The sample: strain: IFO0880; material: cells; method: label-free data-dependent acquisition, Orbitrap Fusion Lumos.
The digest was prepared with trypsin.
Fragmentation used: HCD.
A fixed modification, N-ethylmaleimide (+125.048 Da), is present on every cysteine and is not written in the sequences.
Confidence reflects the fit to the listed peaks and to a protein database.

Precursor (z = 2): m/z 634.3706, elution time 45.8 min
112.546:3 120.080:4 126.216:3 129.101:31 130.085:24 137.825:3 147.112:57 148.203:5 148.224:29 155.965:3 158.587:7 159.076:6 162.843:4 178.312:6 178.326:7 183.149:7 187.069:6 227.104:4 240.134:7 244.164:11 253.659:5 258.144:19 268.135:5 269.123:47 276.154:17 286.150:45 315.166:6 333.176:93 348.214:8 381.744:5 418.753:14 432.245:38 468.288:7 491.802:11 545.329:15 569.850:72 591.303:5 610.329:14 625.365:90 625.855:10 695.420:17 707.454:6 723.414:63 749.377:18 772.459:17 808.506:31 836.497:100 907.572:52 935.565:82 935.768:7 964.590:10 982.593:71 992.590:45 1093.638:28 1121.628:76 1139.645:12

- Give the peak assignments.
  b8: 836.497
y3: 333.176
precursor-H2O++: 625.365
b9: 935.565
b11: 1121.628
y11++: 569.850
y10: 982.593
b7: 723.414
y1: 147.112
a9: 907.572
b2-NH3: 269.123
b2: 286.150
b10: 992.590
y4: 432.245
a8: 808.506
y1-H2O: 129.101
a11: 1093.638
y1-NH3: 130.085
y2-H2O: 258.144
y8: 772.459
y2: 276.154
a7: 695.420
y5: 545.329
b8++: 418.753
b6: 610.329
y10++: 491.802
y10-H2O: 964.590
precursor-NH3++: 625.855
b9++: 468.288
int. GE-CO: 159.076
int. GE: 187.069
y3-H2O: 315.166

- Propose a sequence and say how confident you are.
  * ERPIGGILVGEK, probability 0.99

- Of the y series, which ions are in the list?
  y1, y2, y3, y4, y5, y8, y10 and y11.

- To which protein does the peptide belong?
  Cytochrome c oxidase assembly protein COX20, mitochondrial (FGENESH: predicted gene_14.169, A0A0K3CP41, Rhodotorula toruloides), residues 156 to 167.

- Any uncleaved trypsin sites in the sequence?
  Count: 0.

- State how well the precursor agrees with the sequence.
  Calc. m/z 634.3721, error -2.3 ppm.